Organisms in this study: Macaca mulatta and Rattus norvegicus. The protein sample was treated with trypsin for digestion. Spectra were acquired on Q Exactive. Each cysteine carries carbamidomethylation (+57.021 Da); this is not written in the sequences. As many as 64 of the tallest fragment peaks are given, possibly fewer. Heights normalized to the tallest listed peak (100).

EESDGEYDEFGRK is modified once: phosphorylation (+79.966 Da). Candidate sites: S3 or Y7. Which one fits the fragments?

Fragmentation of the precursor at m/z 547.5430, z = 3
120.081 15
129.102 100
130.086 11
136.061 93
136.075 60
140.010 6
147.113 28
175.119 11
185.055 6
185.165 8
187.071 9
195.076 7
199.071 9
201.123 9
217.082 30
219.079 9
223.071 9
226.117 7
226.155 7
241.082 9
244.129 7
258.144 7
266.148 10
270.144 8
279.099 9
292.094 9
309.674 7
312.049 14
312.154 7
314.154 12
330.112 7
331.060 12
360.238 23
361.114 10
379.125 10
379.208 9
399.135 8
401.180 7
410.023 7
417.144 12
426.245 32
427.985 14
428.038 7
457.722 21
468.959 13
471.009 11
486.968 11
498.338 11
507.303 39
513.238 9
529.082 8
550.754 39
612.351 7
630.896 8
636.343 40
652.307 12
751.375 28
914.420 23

Placement on S3 fits y7^2+ at 457.722 and y9^2+ at 550.754; placement on Y7 does not. Modification site S3, peptide EES[Phospho]DGEYDEFGRK.

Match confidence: very strong, 99%
Fragment annotation:
147.11 → y1
360.24 → y3
507.30 → y4
636.34 → y5
751.38 → y6
457.72 → y7^2+
550.75 → y9^2+
129.10 → y1-H2O
130.09 → y1-NH3
309.67 → y5-H2O^2+
513.24 → y8-H2O^2+
241.08 → b2-H2O
120.08 → immonium F
136.08 → immonium Y